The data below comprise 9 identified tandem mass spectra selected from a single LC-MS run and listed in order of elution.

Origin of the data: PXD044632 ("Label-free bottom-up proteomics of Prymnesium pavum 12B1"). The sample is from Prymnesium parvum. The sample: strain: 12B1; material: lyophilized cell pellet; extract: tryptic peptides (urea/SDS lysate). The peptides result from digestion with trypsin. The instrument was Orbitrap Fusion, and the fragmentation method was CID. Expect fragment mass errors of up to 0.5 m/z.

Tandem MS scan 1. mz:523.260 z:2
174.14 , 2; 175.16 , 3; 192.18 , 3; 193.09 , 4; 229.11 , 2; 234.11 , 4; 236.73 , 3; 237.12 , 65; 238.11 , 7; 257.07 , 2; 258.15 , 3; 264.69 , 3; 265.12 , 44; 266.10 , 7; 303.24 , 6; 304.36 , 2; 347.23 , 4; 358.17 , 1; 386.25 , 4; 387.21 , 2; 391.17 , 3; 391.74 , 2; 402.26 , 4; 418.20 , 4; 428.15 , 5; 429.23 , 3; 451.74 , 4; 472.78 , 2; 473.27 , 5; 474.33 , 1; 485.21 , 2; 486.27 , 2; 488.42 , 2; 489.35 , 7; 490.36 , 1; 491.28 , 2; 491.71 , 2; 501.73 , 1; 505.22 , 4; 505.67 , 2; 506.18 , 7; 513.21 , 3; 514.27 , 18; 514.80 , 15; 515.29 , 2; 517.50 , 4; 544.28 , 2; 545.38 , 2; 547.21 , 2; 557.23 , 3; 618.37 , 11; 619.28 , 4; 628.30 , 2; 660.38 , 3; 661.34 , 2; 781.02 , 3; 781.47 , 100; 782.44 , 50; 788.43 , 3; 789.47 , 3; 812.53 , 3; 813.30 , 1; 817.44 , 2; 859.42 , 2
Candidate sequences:
* TYYEAAISK (99%)
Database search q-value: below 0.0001
Species: Prymnesium parvum
Residues the ladder does not order: S8-K9
Peak annotations: 234.11 is y2, 347.23 is y3, 418.20 is y4, 489.35 is y5, 618.37 is y6, 781.47 is y7, 391.17 is y7^2, 472.78 is y8^2, 265.12 is b2, 428.15 is b3, 557.23 is b4, 628.30 is b5, 812.53 is b7, 237.12 is a2, 514.27 is precursor-H2O^2, 490.36 is y5 isotope, 619.28 is y6 isotope, 782.44 is y7 isotope

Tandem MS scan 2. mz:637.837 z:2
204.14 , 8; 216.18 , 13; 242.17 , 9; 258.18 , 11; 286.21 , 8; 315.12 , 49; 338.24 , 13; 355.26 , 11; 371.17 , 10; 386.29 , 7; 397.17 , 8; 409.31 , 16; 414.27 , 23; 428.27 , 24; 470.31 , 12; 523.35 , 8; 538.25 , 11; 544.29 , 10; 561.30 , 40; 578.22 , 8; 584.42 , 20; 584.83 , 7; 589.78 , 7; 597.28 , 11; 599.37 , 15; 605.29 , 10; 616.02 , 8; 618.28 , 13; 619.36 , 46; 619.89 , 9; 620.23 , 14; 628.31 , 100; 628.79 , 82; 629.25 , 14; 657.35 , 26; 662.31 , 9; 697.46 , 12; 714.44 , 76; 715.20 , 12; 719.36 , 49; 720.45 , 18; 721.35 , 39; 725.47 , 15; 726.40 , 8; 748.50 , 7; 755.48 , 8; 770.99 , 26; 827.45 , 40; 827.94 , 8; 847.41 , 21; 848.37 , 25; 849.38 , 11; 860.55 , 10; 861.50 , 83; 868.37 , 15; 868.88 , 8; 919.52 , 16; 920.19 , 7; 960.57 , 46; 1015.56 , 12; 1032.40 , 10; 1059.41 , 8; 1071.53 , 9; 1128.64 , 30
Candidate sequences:
* TNVVFGPEQVGK (99%)
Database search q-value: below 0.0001
Species: Prymnesium parvum
Residues the ladder does not order: T1-N2, P7-V10
Peak annotations: 204.14 is y2, 657.35 is y6, 714.44 is y7, 861.50 is y8, 960.57 is y9, 216.18 is b2, 315.12 is b3, 414.27 is b4, 561.30 is b5, 618.28 is b6, 1071.53 is b10, 1128.64 is b11, 286.21 is y3-NH3, 397.17 is b4-NH3, 544.29 is b5-NH3, 827.45 is b8-NH3, 386.29 is a4, 697.46 is b7-H2O or y7-NH3, 628.79 is precursor-H2O^2

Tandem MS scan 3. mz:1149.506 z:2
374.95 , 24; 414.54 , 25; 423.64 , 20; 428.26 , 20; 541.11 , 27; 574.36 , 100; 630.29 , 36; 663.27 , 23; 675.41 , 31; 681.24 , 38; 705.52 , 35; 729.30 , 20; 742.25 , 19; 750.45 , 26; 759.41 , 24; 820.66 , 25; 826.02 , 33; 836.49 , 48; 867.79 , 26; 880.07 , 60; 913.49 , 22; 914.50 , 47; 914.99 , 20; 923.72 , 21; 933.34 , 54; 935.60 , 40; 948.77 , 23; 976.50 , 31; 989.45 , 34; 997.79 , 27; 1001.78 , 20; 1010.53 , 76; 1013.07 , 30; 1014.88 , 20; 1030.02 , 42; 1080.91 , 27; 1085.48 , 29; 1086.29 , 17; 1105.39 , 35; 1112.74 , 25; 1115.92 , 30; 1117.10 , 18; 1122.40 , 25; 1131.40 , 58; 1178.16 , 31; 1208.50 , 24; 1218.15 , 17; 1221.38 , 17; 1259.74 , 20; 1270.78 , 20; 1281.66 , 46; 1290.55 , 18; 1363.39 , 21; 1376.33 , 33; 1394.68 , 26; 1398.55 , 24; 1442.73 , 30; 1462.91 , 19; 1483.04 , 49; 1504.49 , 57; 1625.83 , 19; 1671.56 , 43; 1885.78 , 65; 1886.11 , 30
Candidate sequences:
* AQVNPYYVDASADDSQPTDNK (90%)
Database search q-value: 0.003
Species: Prymnesium parvum
Residues the ladder does not order: A1-N4, P5-Y6, D9-S11, A12-D13, D14-Q16, P17-K21
Peak annotations: 574.36 is y5, 1363.39 is y13, 1462.91 is y14, 1625.83 is y15, 1885.78 is y17, 836.49 is b7, 935.60 is b8, 1208.50 is b11, 1394.68 is b13

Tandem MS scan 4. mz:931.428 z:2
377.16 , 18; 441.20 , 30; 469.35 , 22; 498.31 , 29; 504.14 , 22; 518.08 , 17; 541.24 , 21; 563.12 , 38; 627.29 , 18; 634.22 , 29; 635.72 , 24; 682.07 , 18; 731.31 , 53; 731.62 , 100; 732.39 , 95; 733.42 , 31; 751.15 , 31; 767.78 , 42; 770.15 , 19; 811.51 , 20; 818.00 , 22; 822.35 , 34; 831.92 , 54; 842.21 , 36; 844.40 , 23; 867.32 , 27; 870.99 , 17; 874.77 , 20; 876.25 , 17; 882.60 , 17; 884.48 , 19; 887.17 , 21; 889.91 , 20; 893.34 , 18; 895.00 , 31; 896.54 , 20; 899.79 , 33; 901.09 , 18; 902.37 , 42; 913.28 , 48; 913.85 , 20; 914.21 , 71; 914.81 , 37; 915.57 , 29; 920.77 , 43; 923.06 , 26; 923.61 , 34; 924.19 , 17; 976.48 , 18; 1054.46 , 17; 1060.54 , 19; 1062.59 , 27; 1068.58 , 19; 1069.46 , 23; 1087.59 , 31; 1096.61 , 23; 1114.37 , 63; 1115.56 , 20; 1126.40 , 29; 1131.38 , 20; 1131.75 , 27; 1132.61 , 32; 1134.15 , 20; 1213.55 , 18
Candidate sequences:
* EAEGGVC[Carbamidomethyl]EVSLPAGETTR (90%)
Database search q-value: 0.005
Species: Prymnesium parvum
Residues the ladder does not order: E1-S10, G14-E15, T16-R18
Peak annotations: 377.16 is y3, 563.12 is y5, 634.22 is y6, 731.31 is y7, 844.40 is y8, 1131.38 is b11, 913.28 is b9-H2O

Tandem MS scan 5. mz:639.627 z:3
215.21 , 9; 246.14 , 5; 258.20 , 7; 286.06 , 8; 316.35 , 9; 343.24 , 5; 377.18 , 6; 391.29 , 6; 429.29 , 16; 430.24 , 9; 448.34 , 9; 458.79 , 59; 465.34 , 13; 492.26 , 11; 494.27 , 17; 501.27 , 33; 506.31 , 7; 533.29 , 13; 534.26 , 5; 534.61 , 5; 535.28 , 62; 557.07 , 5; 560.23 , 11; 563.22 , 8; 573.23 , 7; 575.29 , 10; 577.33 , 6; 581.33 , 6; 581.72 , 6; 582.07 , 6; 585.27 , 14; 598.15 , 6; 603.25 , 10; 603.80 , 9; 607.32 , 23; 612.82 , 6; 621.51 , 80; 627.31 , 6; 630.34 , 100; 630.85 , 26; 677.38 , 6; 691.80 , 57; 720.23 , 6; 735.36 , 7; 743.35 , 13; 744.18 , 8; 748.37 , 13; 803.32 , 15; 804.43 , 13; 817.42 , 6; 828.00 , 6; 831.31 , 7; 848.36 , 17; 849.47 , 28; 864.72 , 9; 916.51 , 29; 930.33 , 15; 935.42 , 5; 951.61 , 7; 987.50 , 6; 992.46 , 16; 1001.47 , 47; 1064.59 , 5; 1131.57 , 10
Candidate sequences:
* DSMC[Carbamidomethyl]HTVVAPANVSAAMR (99%)
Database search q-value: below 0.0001
Species: Prymnesium parvum
Residues the ladder does not order: D1-H5, T6-V7, P10-A11, N12-V13, A16-R18
Peak annotations: 377.18 is y3, 448.34 is y4, 535.28 is y5, 748.37 is y7, 916.51 is y9, 458.79 is y9^2, 987.50 is y10, 316.35 is b5^2, 831.31 is b7, 930.33 is b8, 1001.47 is b9, 501.27 is b9^2, 585.27 is b11^2, 691.80 is b13^2, 735.36 is b14^2, 492.26 is b9-H2O^2, 603.25 is a5, 803.32 is a7, 494.27 is y10^2 or b4

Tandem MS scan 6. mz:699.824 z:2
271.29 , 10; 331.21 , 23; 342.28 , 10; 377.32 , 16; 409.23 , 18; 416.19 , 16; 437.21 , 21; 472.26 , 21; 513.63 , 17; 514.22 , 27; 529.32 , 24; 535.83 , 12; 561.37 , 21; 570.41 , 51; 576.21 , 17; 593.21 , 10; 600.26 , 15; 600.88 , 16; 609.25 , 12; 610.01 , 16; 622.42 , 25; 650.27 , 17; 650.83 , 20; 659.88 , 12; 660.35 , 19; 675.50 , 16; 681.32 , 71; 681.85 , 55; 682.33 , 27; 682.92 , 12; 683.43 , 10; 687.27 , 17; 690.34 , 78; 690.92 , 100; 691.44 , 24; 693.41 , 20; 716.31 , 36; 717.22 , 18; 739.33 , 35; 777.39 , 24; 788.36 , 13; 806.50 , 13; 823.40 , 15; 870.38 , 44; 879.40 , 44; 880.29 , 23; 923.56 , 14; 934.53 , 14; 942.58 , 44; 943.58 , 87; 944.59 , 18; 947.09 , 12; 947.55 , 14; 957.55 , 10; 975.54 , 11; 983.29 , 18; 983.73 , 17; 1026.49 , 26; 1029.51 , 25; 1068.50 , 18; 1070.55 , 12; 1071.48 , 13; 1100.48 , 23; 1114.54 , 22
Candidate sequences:
* AGGVMIMYDATNR (90%)
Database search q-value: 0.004
Species: Prymnesium parvum
Residues the ladder does not order: A1-V4, D9-R13
Peak annotations: 576.21 is y5, 739.33 is y6, 870.38 is y7, 983.29 is y8, 1114.54 is y9, 416.19 is b5, 529.32 is b6, 660.35 is b7, 823.40 is b8, 690.92 is precursor-H2O^2

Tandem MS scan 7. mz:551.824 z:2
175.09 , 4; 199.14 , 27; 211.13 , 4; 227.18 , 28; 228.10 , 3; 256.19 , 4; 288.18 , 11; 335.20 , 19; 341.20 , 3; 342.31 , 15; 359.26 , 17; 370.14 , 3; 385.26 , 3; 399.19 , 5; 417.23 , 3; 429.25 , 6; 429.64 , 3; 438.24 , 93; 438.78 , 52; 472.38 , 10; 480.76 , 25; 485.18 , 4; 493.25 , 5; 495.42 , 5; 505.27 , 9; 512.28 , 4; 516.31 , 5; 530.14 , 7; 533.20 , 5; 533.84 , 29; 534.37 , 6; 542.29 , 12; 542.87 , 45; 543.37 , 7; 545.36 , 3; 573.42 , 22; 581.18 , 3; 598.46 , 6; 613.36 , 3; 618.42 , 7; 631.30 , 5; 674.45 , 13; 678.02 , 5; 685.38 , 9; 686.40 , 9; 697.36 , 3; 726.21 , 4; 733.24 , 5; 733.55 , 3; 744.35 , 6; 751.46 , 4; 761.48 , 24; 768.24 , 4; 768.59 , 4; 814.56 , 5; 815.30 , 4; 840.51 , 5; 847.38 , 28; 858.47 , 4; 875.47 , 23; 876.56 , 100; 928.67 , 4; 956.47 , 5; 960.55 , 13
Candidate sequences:
* LLDSTTLALR (99%)
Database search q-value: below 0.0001
Species: Prymnesium parvum
Residues the ladder does not order: none
Peak annotations: 175.09 is y1, 288.18 is y2, 359.26 is y3, 472.38 is y4, 573.42 is y5, 674.45 is y6, 761.48 is y7, 876.56 is y8, 438.78 is y8^2, 227.18 is b2, 342.31 is b3, 429.25 is b4, 631.30 is b6, 928.67 is b9, 341.20 is y3-H2O, 858.47 is y8-H2O, 512.28 is b5-H2O, 613.36 is b6-H2O, 199.14 is a2, 542.87 is precursor-H2O^2

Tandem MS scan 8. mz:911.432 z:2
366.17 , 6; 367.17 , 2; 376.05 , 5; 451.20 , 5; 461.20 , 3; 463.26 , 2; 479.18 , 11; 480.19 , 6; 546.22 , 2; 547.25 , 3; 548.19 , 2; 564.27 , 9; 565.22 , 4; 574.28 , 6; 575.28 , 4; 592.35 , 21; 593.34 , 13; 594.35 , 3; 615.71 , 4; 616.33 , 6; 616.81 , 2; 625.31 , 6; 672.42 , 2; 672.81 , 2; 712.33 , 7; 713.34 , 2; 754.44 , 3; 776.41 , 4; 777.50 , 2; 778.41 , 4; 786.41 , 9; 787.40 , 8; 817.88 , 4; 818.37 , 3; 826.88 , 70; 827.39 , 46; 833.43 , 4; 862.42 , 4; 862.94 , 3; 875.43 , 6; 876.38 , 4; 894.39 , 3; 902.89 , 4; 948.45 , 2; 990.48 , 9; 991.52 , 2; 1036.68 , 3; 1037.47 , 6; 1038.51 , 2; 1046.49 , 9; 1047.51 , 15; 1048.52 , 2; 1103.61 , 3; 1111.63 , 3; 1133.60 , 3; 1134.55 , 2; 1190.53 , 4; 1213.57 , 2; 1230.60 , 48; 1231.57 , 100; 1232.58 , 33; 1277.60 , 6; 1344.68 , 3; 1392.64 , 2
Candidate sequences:
* LSDYLPSPYPNEEAAR (90%)
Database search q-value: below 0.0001
Species: Prymnesium parvum
Residues the ladder does not order: L1-Y4, P6-S7, P8-Y9, P10-R16
Peak annotations: 786.41 is y7, 1046.49 is y9, 1230.60 is y11, 479.18 is b4, 592.35 is b5, 776.41 is b7, 1213.57 is y11-NH3, 461.20 is b4-H2O, 574.28 is b5-H2O, 451.20 is a4, 564.27 is a5

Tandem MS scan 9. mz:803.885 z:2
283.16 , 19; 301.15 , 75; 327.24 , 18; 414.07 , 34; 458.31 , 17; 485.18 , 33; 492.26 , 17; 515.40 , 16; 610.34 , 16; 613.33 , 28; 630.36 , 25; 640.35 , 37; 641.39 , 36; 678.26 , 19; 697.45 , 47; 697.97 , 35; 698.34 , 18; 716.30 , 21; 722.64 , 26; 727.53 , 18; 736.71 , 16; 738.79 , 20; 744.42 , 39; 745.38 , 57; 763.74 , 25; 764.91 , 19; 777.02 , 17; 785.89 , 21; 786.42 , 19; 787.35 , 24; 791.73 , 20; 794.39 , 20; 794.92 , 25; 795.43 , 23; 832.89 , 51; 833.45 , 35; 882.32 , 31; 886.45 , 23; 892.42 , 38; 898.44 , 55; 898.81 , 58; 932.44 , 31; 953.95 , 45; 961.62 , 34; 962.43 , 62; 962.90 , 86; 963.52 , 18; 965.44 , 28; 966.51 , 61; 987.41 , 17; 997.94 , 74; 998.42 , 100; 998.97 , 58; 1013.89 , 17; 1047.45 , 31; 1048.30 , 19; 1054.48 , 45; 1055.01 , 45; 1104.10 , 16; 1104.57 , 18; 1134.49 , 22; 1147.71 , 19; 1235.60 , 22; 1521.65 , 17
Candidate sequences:
* GNSITELFDDGPSVR (90%)
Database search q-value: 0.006
Species: Prymnesium parvum
Residues the ladder does not order: G1-I4, E6-L7, P12-R15
Peak annotations: 458.31 is y4, 515.40 is y5, 630.36 is y6, 745.38 is y7, 892.42 is y8, 1134.49 is y10, 1235.60 is y11, 613.33 is y6-NH3, 987.41 is y9-H2O, 794.92 is precursor-H2O^2